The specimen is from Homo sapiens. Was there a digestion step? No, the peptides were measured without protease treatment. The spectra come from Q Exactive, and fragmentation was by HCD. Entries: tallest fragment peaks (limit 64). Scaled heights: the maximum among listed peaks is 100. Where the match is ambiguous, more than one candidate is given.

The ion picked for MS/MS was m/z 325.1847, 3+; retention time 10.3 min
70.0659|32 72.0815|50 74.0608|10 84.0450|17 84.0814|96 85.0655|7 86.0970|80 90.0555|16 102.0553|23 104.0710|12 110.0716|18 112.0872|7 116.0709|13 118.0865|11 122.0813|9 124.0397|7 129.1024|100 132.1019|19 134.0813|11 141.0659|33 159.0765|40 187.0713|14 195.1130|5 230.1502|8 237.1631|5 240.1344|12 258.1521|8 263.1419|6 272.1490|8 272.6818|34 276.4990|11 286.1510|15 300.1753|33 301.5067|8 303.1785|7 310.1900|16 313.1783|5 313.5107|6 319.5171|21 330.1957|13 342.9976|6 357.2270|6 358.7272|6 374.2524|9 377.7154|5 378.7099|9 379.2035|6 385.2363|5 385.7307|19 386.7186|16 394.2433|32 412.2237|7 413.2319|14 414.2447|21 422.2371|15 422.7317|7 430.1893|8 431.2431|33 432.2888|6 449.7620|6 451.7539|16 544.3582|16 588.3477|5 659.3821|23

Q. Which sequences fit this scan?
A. GEKDGIRKA, 0.99

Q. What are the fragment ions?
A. immonium E-H2O (84.0450), immonium K-NH3 (84.0814), immonium L/I (86.0970), y1+ (90.0555), immonium E (102.0553), immonium R-NH3 (112.0872), a2+ (159.0765), b2+ (187.0713), y5++ (272.6818), y6++ (330.1957), y3-NH3+ (357.2270), y3+ (374.2524), b7++ (378.7099), y7-H2O++ (385.2363), y7-NH3++ (385.7307), y7++ (394.2433), b4+ (430.1893), y8-H2O++ (449.7620), y5+ (544.3582), y6+ (659.3821)

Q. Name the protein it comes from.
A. Hexokinase-2 (HK2, P52789), residues 344 to 352.

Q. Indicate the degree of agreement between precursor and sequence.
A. A theoretical m/z of 325.1857 puts the error at -3.0 ppm.

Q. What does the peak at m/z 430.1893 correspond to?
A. mz=430.1893; ion=b4+; description=the first 4 residues (GEKD), charge 1+

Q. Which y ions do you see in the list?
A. y1, y3, y5, y6 and y7.